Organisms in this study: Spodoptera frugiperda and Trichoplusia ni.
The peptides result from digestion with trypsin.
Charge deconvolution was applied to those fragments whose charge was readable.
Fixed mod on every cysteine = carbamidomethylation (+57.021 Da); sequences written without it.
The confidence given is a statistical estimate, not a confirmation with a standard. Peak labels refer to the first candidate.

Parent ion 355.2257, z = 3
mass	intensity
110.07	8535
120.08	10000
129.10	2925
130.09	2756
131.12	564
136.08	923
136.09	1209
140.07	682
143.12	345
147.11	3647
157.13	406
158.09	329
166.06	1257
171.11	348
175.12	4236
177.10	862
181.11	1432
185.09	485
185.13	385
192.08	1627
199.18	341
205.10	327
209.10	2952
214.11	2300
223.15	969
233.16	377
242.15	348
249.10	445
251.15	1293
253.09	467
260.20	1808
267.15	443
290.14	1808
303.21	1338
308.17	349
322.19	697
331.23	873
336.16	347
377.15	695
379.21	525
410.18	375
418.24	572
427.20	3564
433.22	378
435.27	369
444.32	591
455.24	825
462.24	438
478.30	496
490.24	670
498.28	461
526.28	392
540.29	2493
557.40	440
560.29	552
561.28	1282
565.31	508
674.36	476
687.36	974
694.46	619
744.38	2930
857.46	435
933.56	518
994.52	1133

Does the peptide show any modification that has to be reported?
None to report.

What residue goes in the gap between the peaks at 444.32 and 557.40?
They sit 113.08 apart, and that matches leucine or isoleucine (L/I) (residue mass 113.08).

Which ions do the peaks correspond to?
147.11 -> y(1) +K; 260.20 -> y(2) +L; 444.32 -> y(4) +AL; 557.40 -> y(5) +L; 694.46 -> y(6) +H; 242.15 -> b(2) +LQ; 129.10 -> y(1)-H2O; 130.09 -> y(1)-NH3; 490.24 -> b(4)-NH3; 674.36 -> b(6)-NH3; 322.19 -> int(HLA); 379.21 -> int(QHL); 435.27 -> int(HLAL); 110.07 -> H immonium

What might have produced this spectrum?
LQQHLALLK
Match probability: 99%

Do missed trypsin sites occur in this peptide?
Count: 0.

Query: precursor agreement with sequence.
The theoretical value, m/z 355.2256, yields a relative error of +0.3 ppm.

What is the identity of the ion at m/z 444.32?
For m/z 444.32, the assignment is y(4): the last 4 residues (ALLK), charge 1+.